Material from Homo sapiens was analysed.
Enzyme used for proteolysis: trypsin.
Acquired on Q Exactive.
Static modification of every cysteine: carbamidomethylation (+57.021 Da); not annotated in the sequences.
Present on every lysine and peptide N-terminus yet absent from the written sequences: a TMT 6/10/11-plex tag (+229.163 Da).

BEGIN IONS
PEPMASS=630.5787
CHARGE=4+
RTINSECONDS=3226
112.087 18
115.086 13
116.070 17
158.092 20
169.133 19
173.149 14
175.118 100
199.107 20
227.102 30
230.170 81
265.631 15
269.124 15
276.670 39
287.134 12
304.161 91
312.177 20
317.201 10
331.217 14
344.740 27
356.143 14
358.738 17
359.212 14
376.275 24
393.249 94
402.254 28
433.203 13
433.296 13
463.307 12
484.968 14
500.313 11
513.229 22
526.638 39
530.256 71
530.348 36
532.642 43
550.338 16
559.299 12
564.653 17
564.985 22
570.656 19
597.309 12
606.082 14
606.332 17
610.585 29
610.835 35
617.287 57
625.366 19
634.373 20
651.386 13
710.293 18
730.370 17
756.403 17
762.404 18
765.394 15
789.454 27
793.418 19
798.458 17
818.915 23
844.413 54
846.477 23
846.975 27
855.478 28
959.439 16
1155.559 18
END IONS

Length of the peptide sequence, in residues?
17 amino acid residues.

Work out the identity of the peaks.
y1 175.118
b3-98^2 393.249
y2 304.161
whole tag 230.170
y4 530.256
y5 617.287
y7 844.413
internal EP 227.102
a3 855.478
b11-98^2 iso1 846.975
b10-98^2 789.454
y14^2 818.915
b11-98^2 846.477
y4-17 513.229
internal EP-28 199.107
y1-17 158.092
Imm-R-17 112.087
y10 1155.559
precursor-98^4 iso1 606.332
y6 730.370
b2^2 358.738
y8 959.439
y4^2 265.631
b1 359.212
precursor-98^4 606.082
a1 331.217
internal PEE 356.143
y3 433.203
y2-17 287.134
b10^3 559.299
b11^3 597.309

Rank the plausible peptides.
EKS[Phospho]PVREPVDNLSPEER 0.99